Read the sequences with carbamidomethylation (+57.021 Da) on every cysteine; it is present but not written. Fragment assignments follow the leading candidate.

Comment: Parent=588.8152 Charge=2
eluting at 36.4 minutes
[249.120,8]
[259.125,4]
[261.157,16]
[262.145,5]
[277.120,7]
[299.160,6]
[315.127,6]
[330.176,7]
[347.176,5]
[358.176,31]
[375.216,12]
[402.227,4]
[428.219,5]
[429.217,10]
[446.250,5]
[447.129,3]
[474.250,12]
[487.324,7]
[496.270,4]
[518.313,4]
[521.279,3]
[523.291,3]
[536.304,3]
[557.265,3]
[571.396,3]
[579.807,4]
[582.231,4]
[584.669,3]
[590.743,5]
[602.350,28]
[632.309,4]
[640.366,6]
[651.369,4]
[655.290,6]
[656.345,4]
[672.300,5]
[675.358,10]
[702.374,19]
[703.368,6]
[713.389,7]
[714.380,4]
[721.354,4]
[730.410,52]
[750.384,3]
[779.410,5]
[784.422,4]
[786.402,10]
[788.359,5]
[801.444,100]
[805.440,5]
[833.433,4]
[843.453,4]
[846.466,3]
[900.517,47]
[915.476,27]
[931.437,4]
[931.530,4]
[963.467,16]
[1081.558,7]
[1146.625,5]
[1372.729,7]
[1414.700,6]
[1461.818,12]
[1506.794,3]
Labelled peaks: y2 +NK 261.157, y4 +IL 487.324, y5 +D 602.350, y6 +Q 730.410, y7 +A 801.444, y8 +V 900.517, b2 +EF 277.120, y6-NH3 713.389, y7-NH3 784.422, b3-H2O 358.176, b4-H2O 429.217, b5-H2O 557.265, b6-H2O 672.300, a2 249.120, prec-H2O^2+ 579.807
Call: EFVAQDILNK (prob. 99%)
Calculated mass: 1175.6186 Da; Protein match: Coenzyme A biosynthesis bifunctional protein CoaBC (coaBC, A0A1M5MB03); Protein's organism: Flavobacterium johnsoniae; Neutral mass: 1175.616 Da

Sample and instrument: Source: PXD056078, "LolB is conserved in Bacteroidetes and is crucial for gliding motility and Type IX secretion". The material is from Flavobacterium johnsoniae. The sample was digested using trypsin. MS instrument: timsTOF Pro.